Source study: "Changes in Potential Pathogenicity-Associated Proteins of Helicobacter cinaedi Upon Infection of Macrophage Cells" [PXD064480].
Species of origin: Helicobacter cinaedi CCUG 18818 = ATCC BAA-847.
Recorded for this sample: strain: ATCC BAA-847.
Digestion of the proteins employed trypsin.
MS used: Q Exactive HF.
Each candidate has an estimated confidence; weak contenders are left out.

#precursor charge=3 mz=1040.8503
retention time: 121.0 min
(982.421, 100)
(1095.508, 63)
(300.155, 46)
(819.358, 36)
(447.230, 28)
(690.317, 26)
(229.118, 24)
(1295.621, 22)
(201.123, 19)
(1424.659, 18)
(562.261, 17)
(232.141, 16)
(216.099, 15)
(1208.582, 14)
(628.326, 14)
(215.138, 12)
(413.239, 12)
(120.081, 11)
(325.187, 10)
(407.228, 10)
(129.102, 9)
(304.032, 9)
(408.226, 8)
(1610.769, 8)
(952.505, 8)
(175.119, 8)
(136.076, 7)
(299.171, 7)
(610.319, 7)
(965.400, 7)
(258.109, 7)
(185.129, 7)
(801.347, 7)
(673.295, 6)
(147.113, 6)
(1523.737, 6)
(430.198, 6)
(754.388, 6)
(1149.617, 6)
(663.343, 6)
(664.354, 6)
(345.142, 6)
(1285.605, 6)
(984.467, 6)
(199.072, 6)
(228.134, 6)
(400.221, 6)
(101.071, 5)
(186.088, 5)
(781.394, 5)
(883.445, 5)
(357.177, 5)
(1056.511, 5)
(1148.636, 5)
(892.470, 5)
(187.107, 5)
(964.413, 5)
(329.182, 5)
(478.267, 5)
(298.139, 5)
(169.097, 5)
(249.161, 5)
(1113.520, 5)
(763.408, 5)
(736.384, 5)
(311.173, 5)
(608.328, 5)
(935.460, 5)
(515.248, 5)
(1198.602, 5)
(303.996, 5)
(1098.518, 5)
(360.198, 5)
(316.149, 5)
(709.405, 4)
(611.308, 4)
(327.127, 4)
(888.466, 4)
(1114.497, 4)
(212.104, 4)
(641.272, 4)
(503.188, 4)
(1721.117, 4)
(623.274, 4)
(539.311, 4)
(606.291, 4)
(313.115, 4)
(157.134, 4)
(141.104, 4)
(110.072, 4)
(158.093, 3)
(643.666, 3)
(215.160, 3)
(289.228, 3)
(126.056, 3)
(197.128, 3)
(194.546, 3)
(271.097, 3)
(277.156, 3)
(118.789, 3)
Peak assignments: 175.119 y1 +R, 232.141 y2 +G, 360.198 y3 +Q, 447.230 y4 +S, 562.261 y5 +D, 690.317 y6 +Q, 819.358 y7 +E, 982.421 y8 +Y, 1095.508 y9 +I, 1208.582 y10 +L, 1295.621 y11 +S, 1424.659 y12 +E, 1523.737 y13 +V, 1610.769 y14 +S, 1198.602 y21^2, 229.118 b2 +DI, 300.155 b3 +A, 413.239 b4 +L, 628.326 b6 +NT, 952.505 b9 +PNL, 158.093 y1-17, 430.198 y4-17, 673.295 y6-17, 801.347 y7-18, 964.413 y8-18, 965.400 y8-17, 610.319 b6-18, 611.308 b6-17, 1148.636 b11-18, 1149.617 b11-17, 201.123 a2, 157.134 IA-28 internal, 169.097 SV-18 internal, 185.129 IA internal, 186.088 QG internal, 187.107 SV internal, 197.128 LT-18 internal, 212.104 PN internal, 215.138 LT internal, 216.099 NT internal, 228.134 LN internal, 249.161 IY-28 internal, 258.109 QE internal, 277.156 IY internal, 298.139 ESV-18 internal, 299.171 ALN internal, 311.173 LNT-18 internal, 316.149 ESV internal, 325.187 PNL internal, 327.127 SQE-18 internal, 329.182 LNT internal, 345.142 SQE internal, 400.221 ALNT internal, 101.071 imm Q, 136.076 imm Y
Putative peptide: DIALNTPNLTLSQESVESLIYEQDSQGR [99%]
Modifications: none
Chemical formula: C132H214N36O51
Theoretical neutral mass: 3119.5259 Da
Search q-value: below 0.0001
Protein: tRNA uridine 5-carboxymethylaminomethyl modification enzyme MnmG (gidA, A0AAI8MMJ9)
Location: 106-133
Measured neutral mass: 3119.529 Da
Residues the ladder does not order: D1-I2, N5-T6, N8-L9, T10-E14